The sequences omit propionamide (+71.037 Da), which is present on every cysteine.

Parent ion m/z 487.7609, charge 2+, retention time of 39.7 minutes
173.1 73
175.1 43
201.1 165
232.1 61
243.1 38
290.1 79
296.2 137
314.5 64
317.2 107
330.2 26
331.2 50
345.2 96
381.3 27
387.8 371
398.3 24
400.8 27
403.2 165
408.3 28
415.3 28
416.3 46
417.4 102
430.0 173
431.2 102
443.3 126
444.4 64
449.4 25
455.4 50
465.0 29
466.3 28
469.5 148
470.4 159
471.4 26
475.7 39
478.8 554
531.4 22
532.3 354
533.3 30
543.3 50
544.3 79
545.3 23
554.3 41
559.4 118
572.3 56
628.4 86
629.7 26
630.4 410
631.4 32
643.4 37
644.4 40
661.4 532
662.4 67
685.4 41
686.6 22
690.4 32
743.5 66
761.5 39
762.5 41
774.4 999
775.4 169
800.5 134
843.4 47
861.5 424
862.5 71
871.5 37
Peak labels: 173.1 (a2); 175.1 (y1); 201.1 (b2); 290.1 (y2); 296.2 (b3-18); 331.2 (y5^2); 387.8 (y6^2); 403.2 (y3); 415.3 (a4); 443.3 (b4); 478.8 (precursor-18^2); 532.3 (y4); 533.3 (y4 isotope); 544.3 (a5); 554.3 (b5-18); 572.3 (b5); 643.4 (y5-18); 644.4 (y5-17); 661.4 (y5); 662.4 (y5 isotope); 685.4 (b6); 774.4 (y6); 775.4 (y6 isotope); 800.5 (b7); 843.4 (y7-18); 861.5 (y7); 862.5 (y7 isotope)
Best hit: ISLEEIDR (very high)
PTMs: none; Molecular formula: C41H71N11O16; Theoretical neutral mass: 973.5080 Da; Precursor error: -0.8 ppm; Share of listed intensity explained: 66%; Backbone bonds with an ion: 7 of 7; Neutral mass: 973.507 Da

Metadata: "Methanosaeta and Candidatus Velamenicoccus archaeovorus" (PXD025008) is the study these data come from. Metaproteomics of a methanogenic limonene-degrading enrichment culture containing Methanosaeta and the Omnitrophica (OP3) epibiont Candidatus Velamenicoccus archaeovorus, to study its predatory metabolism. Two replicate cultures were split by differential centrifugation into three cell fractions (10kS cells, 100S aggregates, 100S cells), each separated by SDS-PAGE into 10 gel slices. The sample was digested using trypsin. Spectra were recorded on LTQ Orbitrap Velos using CID fragmentation. Fragment masses are of low resolution, good to about 0.5 m/z.